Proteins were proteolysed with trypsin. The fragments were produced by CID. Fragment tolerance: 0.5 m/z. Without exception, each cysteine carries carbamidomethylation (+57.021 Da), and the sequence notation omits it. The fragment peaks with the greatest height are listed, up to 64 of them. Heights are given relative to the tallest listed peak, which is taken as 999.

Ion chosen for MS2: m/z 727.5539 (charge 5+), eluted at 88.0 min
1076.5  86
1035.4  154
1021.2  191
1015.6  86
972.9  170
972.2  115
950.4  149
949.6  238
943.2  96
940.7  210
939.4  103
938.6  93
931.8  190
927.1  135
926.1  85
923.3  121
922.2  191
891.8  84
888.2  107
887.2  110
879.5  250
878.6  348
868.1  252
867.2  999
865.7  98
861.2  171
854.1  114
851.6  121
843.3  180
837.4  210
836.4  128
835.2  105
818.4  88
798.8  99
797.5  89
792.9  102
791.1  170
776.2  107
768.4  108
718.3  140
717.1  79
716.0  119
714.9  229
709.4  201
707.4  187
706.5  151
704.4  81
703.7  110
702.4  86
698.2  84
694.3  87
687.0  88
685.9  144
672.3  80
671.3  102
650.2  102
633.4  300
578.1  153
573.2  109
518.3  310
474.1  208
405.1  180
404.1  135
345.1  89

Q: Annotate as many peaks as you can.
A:
345.1: y3
474.1: y4
573.2: y5
835.2: y7
867.2: y23³⁺
922.2: b7
1035.4: b8
797.5: b13²⁺
518.3: b8²⁺ or b4
1021.2: y18²⁺ or b26³⁺
923.3: b7 isotope

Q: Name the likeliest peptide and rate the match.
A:
1) KIEFEQFLPMMQAISNNKDQGGYEDFVEGLR: 0.99

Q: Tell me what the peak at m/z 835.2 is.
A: The identity of the m/z 835.2 peak is y7: the last 7 residues (DFVEGLR), charge 1+.

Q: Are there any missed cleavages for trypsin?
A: 2 missed, following K1 and K18.